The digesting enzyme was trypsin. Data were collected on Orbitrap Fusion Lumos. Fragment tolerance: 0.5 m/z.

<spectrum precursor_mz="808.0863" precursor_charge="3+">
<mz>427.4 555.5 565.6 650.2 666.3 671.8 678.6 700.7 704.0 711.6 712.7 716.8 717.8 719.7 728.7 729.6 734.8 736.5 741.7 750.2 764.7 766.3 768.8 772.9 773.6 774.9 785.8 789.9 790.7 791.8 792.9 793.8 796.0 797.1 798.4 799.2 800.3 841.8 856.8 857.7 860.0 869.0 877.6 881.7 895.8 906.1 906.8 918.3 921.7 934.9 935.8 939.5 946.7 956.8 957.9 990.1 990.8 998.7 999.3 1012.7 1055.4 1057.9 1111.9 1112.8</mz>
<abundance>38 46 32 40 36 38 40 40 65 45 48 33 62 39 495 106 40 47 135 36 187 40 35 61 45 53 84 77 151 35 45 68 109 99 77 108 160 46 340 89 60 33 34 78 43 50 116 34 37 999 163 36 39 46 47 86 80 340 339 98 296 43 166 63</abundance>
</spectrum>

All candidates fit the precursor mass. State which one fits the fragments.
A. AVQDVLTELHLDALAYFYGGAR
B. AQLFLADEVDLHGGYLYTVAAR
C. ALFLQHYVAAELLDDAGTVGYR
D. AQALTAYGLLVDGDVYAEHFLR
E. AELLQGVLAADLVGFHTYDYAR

E, which is AELLQGVLAADLVGFHTYDYAR.

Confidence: 99%
Fragment ions: 934.9 (y17++), 728.7 (y12++), 998.7 (y18++), 856.8 (y15++), 1055.4 (y8-NH3 or y19++), 764.7 (y13++), 1111.9 (y20++), 800.3 (y14++), 741.7 (y20+++), 906.1 (y16++), 427.4 (b4)